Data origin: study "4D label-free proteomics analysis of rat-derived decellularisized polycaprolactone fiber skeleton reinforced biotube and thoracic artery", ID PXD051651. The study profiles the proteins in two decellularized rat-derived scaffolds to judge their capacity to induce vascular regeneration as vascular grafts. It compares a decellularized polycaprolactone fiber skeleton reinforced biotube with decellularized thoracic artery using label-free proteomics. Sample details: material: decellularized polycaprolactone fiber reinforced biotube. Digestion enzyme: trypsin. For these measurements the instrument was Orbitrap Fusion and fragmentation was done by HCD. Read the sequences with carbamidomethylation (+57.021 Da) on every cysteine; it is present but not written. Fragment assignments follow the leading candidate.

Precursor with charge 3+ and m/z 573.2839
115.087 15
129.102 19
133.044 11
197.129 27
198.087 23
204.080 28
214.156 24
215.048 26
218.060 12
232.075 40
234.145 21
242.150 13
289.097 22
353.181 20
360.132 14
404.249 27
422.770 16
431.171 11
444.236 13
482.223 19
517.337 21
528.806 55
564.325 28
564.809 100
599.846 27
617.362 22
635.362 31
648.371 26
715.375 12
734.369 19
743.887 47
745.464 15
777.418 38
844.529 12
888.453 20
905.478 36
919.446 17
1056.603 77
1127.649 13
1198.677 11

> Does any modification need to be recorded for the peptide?
Negative.

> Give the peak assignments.
617.36 = y5, 745.46 = y6, 844.53 = y7, 422.77 = y7 2+, 1056.60 = y9, 528.81 = y9 2+, 1127.65 = y10, 564.33 = y10 2+, 1198.68 = y11, 599.85 = y11 2+, 635.36 = y12 2+, 715.38 = y13 2+, 743.89 = y14 2+, 232.08 = b2, 289.10 = b3, 204.08 = a2, 218.06 = internal CG, 360.13 = internal GCAA, 133.04 = C(cam) immonium

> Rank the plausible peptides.
ACGCAAAPDVKELLSR [secure]